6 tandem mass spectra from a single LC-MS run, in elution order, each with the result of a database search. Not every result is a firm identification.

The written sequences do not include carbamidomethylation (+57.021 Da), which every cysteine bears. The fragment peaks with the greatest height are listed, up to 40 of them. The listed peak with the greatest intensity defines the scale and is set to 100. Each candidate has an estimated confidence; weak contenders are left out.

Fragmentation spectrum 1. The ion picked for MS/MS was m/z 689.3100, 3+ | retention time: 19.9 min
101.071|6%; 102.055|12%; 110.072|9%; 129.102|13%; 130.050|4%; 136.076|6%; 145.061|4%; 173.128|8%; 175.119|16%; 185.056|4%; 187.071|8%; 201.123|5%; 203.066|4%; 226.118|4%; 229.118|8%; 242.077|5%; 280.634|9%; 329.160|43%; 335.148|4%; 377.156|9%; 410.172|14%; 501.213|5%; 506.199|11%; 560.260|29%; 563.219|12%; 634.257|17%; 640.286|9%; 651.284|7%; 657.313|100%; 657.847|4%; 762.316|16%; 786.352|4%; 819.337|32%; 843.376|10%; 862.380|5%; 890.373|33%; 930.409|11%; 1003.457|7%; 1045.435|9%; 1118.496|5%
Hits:
#1 QQHEGAQGALDSGEPPQCR with an M+1 precursor, probable, 90%
Share of listed intensity explained: 90%
Peak assignments:
101.071|6% = a1+; 102.055|12% = imm E; 110.072|9% = imm H; 129.102|13% = ?; 130.050|4% = ?; 136.076|6% = ?; 145.061|4% = int(SG); 173.128|8% = ?; 175.119|16% = y1+; 185.056|4% = int(DS-H2O); 187.071|8% = int(EG); 201.123|5% = int(LD-CO); 203.066|4% = int(DS); 226.118|4% = int(PQ); 229.118|8% = int(LD); 242.077|5% = ?; 280.634|9% = y4++; 329.160|43% = y5++; 335.148|4% = y2+; 377.156|9% = b3-NH3+; 410.172|14% = b8-NH3++; 501.213|5% = ?; 506.199|11% = b4-NH3+; 560.260|29% = y4+; 563.219|12% = b5-NH3+; 634.257|17% = b6-NH3+; 640.286|9% = b13++; 651.284|7% = b6+; 657.313|100% = y5+; 657.847|4% = ?; 762.316|16% = b7-NH3+; 786.352|4% = y6+; 819.337|32% = b8-NH3+; 843.376|10% = y7+; 862.380|5% = ?; 890.373|33% = b9-NH3+; 930.409|11% = y8+; 1003.457|7% = b10-NH3+; 1045.435|9% = y9+; 1118.496|5% = ?

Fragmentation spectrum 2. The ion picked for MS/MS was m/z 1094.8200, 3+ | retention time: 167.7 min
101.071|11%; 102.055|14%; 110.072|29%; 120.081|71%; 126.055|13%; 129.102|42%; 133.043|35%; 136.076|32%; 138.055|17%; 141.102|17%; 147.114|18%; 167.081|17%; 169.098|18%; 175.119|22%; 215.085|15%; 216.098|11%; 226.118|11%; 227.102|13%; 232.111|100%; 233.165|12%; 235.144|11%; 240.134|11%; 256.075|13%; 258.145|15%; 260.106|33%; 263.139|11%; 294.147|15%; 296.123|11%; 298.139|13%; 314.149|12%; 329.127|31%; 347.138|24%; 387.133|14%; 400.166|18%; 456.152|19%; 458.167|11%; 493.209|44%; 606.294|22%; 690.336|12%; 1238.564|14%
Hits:
#1 CVSAFANTEGGYVFFGVHDETCQVIGCEK with an M+1 precursor, possible, 60%
Peak assignments:
101.071|11% = imm Q; 102.055|14% = imm E; 110.072|29% = imm H; 120.081|71% = imm F; 126.055|13% = ?; 129.102|42% = y1-H2O+; 133.043|35% = a1+; 136.076|32% = imm Y; 138.055|17% = ?; 141.102|17% = ?; 147.114|18% = y1+; 167.081|17% = ?; 169.098|18% = ?; 175.119|22% = ?; 215.085|15% = ?; 216.098|11% = int(NT); 226.118|11% = ?; 227.102|13% = ?; 232.111|100% = a2+; 233.165|12% = ?; 235.144|11% = int(YV-CO); 240.134|11% = ?; 256.075|13% = ?; 258.145|15% = y2-H2O+; 260.106|33% = b2+; 263.139|11% = int(YV); 294.147|15% = ?; 296.123|11% = ?; 298.139|13% = ?; 314.149|12% = ?; 329.127|31% = b3-H2O+; 347.138|24% = b3+; 387.133|14% = ?; 400.166|18% = b4-H2O+; 456.152|19% = ?; 458.167|11% = ?; 493.209|44% = y4+; 606.294|22% = y5+; 690.336|12% = ?; 1238.564|14% = ?

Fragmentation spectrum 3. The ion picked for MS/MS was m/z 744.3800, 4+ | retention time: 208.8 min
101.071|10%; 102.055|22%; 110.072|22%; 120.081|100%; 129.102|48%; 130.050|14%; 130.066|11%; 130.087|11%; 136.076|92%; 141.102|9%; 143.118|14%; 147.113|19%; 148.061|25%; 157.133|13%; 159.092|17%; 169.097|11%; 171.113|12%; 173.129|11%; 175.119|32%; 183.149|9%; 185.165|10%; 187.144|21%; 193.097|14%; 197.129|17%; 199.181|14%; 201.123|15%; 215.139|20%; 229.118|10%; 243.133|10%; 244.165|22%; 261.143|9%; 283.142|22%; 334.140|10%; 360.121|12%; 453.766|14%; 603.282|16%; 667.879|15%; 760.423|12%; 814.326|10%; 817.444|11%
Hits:
#1 EGITWQSVEYFNNATIVDLVERPHR with an M+1 precursor, possible, 60%
Peak assignments:
101.071|10% = imm Q; 102.055|22% = a1+; 110.072|22% = imm H; 120.081|100% = imm F; 129.102|48% = ?; 130.050|14% = ?; 130.066|11% = ?; 130.087|11% = ?; 136.076|92% = imm Y; 141.102|9% = ?; 143.118|14% = int(GI-CO); 147.113|19% = ?; 148.061|25% = ?; 157.133|13% = ?; 159.092|17% = imm W; 169.097|11% = ?; 171.113|12% = int(GI); 173.129|11% = ?; 175.119|32% = y1+; 183.149|9% = ?; 185.165|10% = ?; 187.144|21% = int(IT-CO); 193.097|14% = ?; 197.129|17% = int(IT-H2O); 199.181|14% = ?; 201.123|15% = int(VE-CO); 215.139|20% = int(IT); 229.118|10% = int(VE); 243.133|10% = ?; 244.165|22% = ?; 261.143|9% = ?; 283.142|22% = ?; 334.140|10% = ?; 360.121|12% = ?; 453.766|14% = y7++; 603.282|16% = ?; 667.879|15% = y11++; 760.423|12% = y13++; 814.326|10% = ?; 817.444|11% = y14++

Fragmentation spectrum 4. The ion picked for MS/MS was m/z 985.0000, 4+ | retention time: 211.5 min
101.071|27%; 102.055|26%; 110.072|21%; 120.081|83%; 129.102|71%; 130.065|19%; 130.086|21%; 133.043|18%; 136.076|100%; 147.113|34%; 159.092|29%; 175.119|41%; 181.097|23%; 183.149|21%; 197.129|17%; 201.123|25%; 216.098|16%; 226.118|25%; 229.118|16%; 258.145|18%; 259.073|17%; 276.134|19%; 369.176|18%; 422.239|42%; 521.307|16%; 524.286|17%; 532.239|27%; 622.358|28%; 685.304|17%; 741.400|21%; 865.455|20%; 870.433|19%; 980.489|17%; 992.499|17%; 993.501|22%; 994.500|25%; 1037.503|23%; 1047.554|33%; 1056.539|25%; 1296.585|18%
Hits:
#1 QSGLYFIKPLKANQQFLVYCEIDGSGN[Deamidated]GWTVFQK, probable, 90%
Mass error: +3.9 ppm
Share of listed intensity explained: 65%
Peak assignments:
101.071|27% = a1+; 102.055|26% = imm E; 110.072|21% = ?; 120.081|83% = imm F; 129.102|71% = y1-H2O+; 130.065|19% = ?; 130.086|21% = y1-NH3+; 133.043|18% = imm C(cam); 136.076|100% = imm Y; 147.113|34% = y1+; 159.092|29% = imm W; 175.119|41% = ?; 181.097|23% = ?; 183.149|21% = ?; 197.129|17% = ?; 201.123|25% = int(TV); 216.098|16% = b2+; 226.118|25% = ?; 229.118|16% = int(ID); 258.145|18% = y2-NH3+; 259.073|17% = ?; 276.134|19% = int(QF); 369.176|18% = b4-NH3+; 422.239|42% = y3+; 521.307|16% = y4+; 524.286|17% = ?; 532.239|27% = b5-NH3+; 622.358|28% = y5+; 685.304|17% = ?; 741.400|21% = ?; 865.455|20% = y7+; 870.433|19% = ?; 980.489|17% = y8+; 992.499|17% = ?; 993.501|22% = ?; 994.500|25% = ?; 1037.503|23% = y9+; 1047.554|33% = ?; 1056.539|25% = ?; 1296.585|18% = y12+

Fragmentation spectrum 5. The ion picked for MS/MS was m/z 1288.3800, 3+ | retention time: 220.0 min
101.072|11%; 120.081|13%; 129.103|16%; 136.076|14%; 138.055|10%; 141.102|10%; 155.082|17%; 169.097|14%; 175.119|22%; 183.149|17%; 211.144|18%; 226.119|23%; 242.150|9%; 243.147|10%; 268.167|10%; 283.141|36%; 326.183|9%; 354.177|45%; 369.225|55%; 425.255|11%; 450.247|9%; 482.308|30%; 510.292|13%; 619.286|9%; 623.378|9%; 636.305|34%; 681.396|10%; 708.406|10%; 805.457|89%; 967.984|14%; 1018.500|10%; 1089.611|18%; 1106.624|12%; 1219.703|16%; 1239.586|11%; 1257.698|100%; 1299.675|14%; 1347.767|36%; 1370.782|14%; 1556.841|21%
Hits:
#1 KPGILGDSPLGALQPGAQPANPLLGELPAGGGLPPELPPR with an M+1 precursor, probable, 85%
Share of listed intensity explained: 78%
Peak assignments:
101.072|11% = imm Q; 120.081|13% = ?; 129.103|16% = ?; 136.076|14% = ?; 138.055|10% = ?; 141.102|10% = int(PA-CO); 155.082|17% = int(PG); 169.097|14% = int(PA); 175.119|22% = y1+; 183.149|17% = int(PL-CO); 211.144|18% = int(PL); 226.119|23% = int(QP); 242.150|9% = int(LQ); 243.147|10% = ?; 268.167|10% = int(PGI); 283.141|36% = int(QPG); 326.183|9% = ?; 354.177|45% = int(QPGA); 369.225|55% = y3+; 425.255|11% = ?; 450.247|9% = ?; 482.308|30% = y4+; 510.292|13% = int(PLLGE); 619.286|9% = ?; 623.378|9% = int(PLLGEL); 636.305|34% = ?; 681.396|10% = b7+; 708.406|10% = y6+; 805.457|89% = y7+; 967.984|14% = ?; 1018.500|10% = ?; 1089.611|18% = y11+; 1106.624|12% = b12+; 1219.703|16% = b13+; 1239.586|11% = ?; 1257.698|100% = y13+; 1299.675|14% = ?; 1347.767|36% = b14+; 1370.782|14% = y14+; 1556.841|21% = y16+

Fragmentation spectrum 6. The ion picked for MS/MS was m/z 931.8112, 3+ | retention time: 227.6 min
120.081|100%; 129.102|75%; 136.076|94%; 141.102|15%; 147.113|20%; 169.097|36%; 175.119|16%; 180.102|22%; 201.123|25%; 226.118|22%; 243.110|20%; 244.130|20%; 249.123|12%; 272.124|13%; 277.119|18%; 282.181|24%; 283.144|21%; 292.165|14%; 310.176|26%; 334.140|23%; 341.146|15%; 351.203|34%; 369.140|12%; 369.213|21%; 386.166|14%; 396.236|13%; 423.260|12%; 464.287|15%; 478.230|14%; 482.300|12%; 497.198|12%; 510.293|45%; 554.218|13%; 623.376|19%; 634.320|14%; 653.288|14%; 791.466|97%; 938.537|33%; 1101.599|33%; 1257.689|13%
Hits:
#1 N[Deamidated]GVNQGVAYKDIFEGVYFPAISLYK, probable, 85%
Mass error: +2.0 ppm
Share of listed intensity explained: 85%
Peak assignments:
120.081|100% = imm F; 129.102|75% = y1-H2O+; 136.076|94% = imm Y; 141.102|15% = int(PA-CO); 147.113|20% = y1+; 169.097|36% = int(PA); 175.119|16% = ?; 180.102|22% = ?; 201.123|25% = int(IS); 226.118|22% = ?; 243.110|20% = int(NQ); 244.130|20% = a3+; 249.123|12% = int(FE-CO); 272.124|13% = b3+; 277.119|18% = int(FE); 282.181|24% = int(PAI); 283.144|21% = ?; 292.165|14% = y2-H2O+; 310.176|26% = y2+; 334.140|23% = int(FEG); 341.146|15% = ?; 351.203|34% = ?; 369.140|12% = b4-NH3+; 369.213|21% = int(PAIS); 386.166|14% = b4+; 396.236|13% = y7++; 423.260|12% = y3+; 464.287|15% = ?; 478.230|14% = int(AYKD); 482.300|12% = int(PAISL); 497.198|12% = b5-NH3+; 510.293|45% = y4+; 554.218|13% = b6-NH3+; 623.376|19% = y5+; 634.320|14% = ?; 653.288|14% = b7-NH3+; 791.466|97% = y7+; 938.537|33% = y8+; 1101.599|33% = y9+; 1257.689|13% = y11+

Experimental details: Sample from Homo sapiens. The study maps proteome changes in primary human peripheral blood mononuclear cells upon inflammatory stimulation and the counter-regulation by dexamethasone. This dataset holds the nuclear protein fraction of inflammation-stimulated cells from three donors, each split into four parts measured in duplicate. Sample details: material: peripheral blood mononuclear cells; treatment: inflammatory stimulation; extract: nuclear proteins; method: Q Exactive LC-MS/MS. The enzyme used for digestion was trypsin. Spectra were acquired by HCD fragmentation.